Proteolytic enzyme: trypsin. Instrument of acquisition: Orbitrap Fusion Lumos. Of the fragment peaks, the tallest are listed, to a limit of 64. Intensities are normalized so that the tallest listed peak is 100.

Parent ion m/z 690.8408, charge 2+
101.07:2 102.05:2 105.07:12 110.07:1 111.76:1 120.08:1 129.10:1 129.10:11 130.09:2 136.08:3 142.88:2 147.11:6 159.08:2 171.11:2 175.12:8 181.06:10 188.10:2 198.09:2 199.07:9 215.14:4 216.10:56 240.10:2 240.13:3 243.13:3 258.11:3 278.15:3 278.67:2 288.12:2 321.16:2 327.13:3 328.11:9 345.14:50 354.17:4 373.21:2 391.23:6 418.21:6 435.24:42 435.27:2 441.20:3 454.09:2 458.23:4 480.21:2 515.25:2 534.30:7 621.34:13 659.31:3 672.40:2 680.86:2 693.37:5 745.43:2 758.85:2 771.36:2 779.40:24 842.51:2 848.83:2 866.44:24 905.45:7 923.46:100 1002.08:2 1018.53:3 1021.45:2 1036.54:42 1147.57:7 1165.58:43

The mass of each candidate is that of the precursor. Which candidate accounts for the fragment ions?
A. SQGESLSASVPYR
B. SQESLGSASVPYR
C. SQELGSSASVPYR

Answer: C, SQELGSSASVPYR. Matched ions (b and y): 7 for A, 9 for B and 13 for C.

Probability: 99%
Peak assignments: 923.46: y9, 216.10: b2, 345.14: b3, 1165.58: y11, 1036.54: y10, 435.24: y3, 779.40: y7, 866.44: y8, 621.34: y5, 328.11: b3-NH3, 199.07: b2-NH3, 175.12: y1, 1147.57: y11-H2O, 534.30: y4, 905.45: y9-H2O, 418.21: y3-NH3, 458.23: b4, 215.14: internal EL-CO, 327.13: b3-H2O, 1018.53: y10-H2O, 136.08: imm. Y, 258.11: internal QE, 441.20: b4-NH3, 243.13: internal EL, 159.08: internal SA, 102.05: imm. E, 321.16: y2-NH3, 198.09: b2-H2O, 515.25: b5, 240.10: internal QE-H2O, 171.11: internal LG, 188.10: a2, 101.07: imm. Q